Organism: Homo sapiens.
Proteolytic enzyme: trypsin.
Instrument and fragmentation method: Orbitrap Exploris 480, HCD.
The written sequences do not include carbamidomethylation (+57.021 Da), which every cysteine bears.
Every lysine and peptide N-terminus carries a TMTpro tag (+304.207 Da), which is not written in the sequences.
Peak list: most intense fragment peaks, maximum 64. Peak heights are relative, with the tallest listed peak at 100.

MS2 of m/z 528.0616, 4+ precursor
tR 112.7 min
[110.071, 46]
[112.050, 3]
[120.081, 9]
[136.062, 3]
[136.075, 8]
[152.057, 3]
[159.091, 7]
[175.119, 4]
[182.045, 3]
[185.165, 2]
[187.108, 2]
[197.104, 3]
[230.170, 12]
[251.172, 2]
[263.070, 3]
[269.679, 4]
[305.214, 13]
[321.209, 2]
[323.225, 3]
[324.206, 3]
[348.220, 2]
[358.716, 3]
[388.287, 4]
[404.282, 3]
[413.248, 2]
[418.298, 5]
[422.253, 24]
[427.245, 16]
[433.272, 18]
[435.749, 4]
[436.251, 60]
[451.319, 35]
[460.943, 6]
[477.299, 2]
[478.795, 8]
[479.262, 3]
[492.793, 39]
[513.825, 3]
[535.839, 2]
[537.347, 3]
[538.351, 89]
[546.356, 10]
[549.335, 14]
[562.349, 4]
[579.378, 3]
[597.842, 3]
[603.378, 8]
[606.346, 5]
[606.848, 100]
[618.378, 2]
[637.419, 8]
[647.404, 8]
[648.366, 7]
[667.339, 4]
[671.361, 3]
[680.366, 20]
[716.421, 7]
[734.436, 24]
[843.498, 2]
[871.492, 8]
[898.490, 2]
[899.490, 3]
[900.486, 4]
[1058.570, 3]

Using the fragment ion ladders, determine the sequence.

The 4+ precursor ion, m/z 528.0616, has neutral mass 2108.217 Da.

From a start of water plus a proton (19.018), the y ions read from the C-terminal end:
y1 451.319: +432.301 = K(+304.21)
y2 538.351: +87.032 = S
y3 637.419: +99.068 = V
Difference between MH+ and the last y ion: 1471.81 = an unassigned stretch

b series read N-terminus first; origin at a proton (1.007):
b1 433.272: +432.265 = Q with the terminal +304.21
b2 546.356: +113.084 = L/I
b3 647.404: +101.048 = T
b4 734.436: +87.032 = S
b5 871.492: +137.056 = H

Between the cleavages of b 871.492 and y 637.419, by the precursor mass: 601.32 = an unassigned stretch

The steps fix QLTSH<gap 601.32>VSK, where a mass stands for residues that they leave open. L stands for leucine or isoleucine, which have the same mass.

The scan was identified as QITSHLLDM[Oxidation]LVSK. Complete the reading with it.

Gap 601.32 -> LLDM[Oxidation]L (601.315)
Total: 2108.216 Da calculated, 2108.217 Da from the precursor.

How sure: confident, 99%
Peak identities:
451.319  y1
538.351  y2
269.679  y2++
637.419  y3
433.272  b1
546.356  b2
647.404  b3
734.436  b4
871.492  b5
436.251  b5++
492.793  b6++
549.335  b7++
606.848  b8++
680.366  b9++
716.421  b4-H2O
427.245  b5-H2O++
597.842  b8-H2O++
671.361  b9-H2O++
843.498  a5
187.108  int(VS)
263.070  int(DM[Oxidation])
479.262  int(HLLD)
110.071  Imm-H
305.214  cleaved tag